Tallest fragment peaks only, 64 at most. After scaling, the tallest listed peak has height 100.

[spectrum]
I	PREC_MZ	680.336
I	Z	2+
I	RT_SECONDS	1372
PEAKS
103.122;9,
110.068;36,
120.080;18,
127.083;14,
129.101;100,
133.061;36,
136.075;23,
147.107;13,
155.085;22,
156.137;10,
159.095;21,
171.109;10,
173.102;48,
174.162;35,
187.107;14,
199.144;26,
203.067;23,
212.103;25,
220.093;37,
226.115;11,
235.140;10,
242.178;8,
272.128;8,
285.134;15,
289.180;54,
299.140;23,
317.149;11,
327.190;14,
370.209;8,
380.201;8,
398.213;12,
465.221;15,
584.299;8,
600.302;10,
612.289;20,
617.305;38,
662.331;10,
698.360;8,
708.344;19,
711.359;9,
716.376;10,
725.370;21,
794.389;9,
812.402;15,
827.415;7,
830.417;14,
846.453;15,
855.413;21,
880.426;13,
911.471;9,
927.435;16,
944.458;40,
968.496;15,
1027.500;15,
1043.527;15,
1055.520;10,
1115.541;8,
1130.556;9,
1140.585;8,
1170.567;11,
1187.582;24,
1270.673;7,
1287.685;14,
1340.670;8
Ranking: {"ATGSVNNVHFLSN": "99%"}
Modifications: none | Chemical formula: C58H90N18O20 | Calculated monoisotopic mass: 1358.6579 Da | Cleavages seen: 11 of 12 | Neutral mass: 1358.657 Da | Order taken from the database: A1-T2
Peak identities: 120.080 is F immonium, 133.061 is y1, 203.067 is y2-NH3, 212.103 is b3-H2O, 220.093 is y2, 299.140 is b4-H2O, 317.149 is b4, 465.221 is internal-NNVH, 617.305 is y5, 698.360 is y6-H2O, 716.376 is y6, 812.402 is y7-H2O, 830.417 is y7, 880.426 is b9, 927.435 is y8-NH3, 944.458 is y8, 1027.500 is b10, 1043.527 is y9, 1130.556 is y10, 1140.585 is b11, 1170.567 is y11-NH3, 1187.582 is y11

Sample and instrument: Proteins were digested with trypsin.